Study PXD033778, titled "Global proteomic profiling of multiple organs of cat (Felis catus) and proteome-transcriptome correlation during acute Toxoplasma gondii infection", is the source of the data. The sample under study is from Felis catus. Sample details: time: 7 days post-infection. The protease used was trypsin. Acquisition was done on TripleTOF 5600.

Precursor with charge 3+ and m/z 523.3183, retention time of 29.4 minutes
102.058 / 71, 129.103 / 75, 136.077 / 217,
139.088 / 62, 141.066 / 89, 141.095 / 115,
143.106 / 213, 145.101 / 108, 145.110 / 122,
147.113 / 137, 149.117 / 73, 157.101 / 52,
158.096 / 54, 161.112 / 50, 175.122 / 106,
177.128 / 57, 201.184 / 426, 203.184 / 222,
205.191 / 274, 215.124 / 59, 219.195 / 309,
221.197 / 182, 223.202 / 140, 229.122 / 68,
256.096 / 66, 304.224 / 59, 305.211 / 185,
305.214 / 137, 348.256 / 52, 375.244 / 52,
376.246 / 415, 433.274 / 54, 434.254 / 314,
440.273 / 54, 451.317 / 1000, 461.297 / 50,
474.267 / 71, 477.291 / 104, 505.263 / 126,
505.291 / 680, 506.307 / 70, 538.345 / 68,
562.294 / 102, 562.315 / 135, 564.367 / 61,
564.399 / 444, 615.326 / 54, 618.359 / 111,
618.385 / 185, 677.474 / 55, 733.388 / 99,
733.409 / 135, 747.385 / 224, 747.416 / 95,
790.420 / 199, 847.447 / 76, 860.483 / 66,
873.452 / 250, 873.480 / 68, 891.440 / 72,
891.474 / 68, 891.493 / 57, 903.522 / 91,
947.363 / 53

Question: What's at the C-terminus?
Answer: Lysine, K.

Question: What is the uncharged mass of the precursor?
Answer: 1566.933 Da, where the mass equals 3 times (m/z − 1.00728).

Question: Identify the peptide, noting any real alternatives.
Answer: [iTRAQ8plex]-AELDGTILK[iTRAQ8plex]
Assignment confidence: confident
Alternatives: none

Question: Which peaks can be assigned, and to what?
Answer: 305.211 (intact tag), 348.256 (a1), 376.246 (b1), 451.317 (y1), 477.291 (a2), 505.291 (b2), 564.399 (y2), 618.385 (b3), 677.474 (y3), 733.409 (b4), 790.420 (b5), 873.452 (b6-H2O), 891.474 (b6)